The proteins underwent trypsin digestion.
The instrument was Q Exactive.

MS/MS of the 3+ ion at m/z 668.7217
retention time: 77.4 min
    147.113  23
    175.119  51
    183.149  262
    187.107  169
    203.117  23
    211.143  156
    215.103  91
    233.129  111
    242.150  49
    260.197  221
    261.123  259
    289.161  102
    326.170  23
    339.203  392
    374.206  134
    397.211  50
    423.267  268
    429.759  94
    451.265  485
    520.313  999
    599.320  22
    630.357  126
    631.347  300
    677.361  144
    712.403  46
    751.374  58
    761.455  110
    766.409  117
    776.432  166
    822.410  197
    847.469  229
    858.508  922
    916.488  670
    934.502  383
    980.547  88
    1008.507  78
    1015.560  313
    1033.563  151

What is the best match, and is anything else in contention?
LSIHPEVASVLPLQPYLK (prob. 0.99)

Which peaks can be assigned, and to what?
147.113: y1 | 260.197: y2 | 520.313: y4 | 761.455: y6 | 858.508: y7 | 429.759: y7^2+ | 451.265: b4 | 677.361: b6 | 776.432: b7 | 847.469: b8 | 934.502: b9 | 1033.563: b10 | 631.347: y5-NH3 | 916.488: b9-H2O | 1015.560: b10-H2O | 183.149: internal LP-CO | 187.107: internal SV | 211.143: internal LP | 233.129: internal PY-CO | 242.150: internal LQ | 261.123: internal PY | 326.170: internal PEV | 339.203: internal PLQ | 374.206: internal PYL | 397.211: internal PEVA | 599.320: internal PLQPY | 712.403: internal PLQPYL

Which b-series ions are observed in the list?
b4, b6, b7, b8, b9 and b10.